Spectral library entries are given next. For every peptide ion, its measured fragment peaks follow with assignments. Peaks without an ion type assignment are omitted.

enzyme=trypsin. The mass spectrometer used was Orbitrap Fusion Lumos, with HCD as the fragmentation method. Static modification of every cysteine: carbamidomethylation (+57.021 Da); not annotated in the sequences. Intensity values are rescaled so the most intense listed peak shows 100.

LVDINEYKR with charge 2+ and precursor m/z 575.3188
136.076 40 <imm Y>
175.120 41 <y1>
185.165 55 <a2>
213.160 15 <b2>
328.188 20 <b3>
469.243 13 <y7^2+>
518.779 12 <y8^2+>
566.308 10 <p-H2O^2+>
709.368 31 <y5>
822.459 18 <y6>
937.477 100 <y7>
1036.558 11 <y8>
Certainty: confident, 99%

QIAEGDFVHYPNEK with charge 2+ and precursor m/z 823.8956
110.072 83 <imm H>
120.081 19 <imm F>
129.103 49 <y1-H2O>
147.113 25 <y1>
214.155 91 <a2>
242.149 31 <b2>
258.143 25 <y2-H2O>
301.129 19 <HY internal>
487.252 100 <y4>
596.268 17 <b6-H2O>
597.252 17 <b6-NH3>
650.315 43 <y5>
787.372 34 <y6>
814.890 28 <p-H2O^2+>
815.389 37 <p-NH3^2+>
979.465 18 <b9-H2O>
980.452 26 <b9-NH3>
1033.514 17 <y8>
1205.557 30 <y10>
1405.646 54 <y12>
Certainty: confident, 99%

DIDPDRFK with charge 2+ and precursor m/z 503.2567
120.081 28 <imm F>
129.103 36 <y1-H2O>
201.124 100 <a2>
229.119 23 <b2>
331.685 23 <y5^2+>
450.284 26 <y3>
494.255 35 <p-H2O^2+>
662.365 74 <y5>
777.391 34 <y6>
Certainty: confident, 98%